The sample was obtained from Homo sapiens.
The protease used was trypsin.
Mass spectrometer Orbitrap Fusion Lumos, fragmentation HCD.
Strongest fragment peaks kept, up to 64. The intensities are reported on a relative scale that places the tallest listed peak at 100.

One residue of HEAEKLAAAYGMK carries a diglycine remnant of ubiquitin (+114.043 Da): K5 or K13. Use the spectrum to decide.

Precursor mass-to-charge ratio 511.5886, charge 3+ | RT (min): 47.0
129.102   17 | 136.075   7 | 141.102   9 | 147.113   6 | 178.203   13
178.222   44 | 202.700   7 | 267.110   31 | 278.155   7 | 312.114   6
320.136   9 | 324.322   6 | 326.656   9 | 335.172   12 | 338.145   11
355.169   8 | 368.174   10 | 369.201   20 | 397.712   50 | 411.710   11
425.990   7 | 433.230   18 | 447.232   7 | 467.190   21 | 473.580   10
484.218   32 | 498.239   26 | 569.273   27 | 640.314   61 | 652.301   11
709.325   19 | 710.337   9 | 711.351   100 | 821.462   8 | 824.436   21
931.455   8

HEAEK[GG]LAAAYGMK, with K5 as the site. The fragment evidence, y5 at 569.273, y6 at 640.314 and y7 at 711.351, agrees with K5 but not with K13.

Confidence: high, 99%
Ion assignments:
147.113,y1
278.155,y2
335.172,y3
498.239,y4
569.273,y5
640.314,y6
711.351,y7
824.436,y8
267.110,b2
338.145,b3
467.190,b4
709.325,b5
355.169,b5++
411.710,b6++
447.232,b7++
129.102,y1-H2O
320.136,b3-H2O
136.075,immonium Y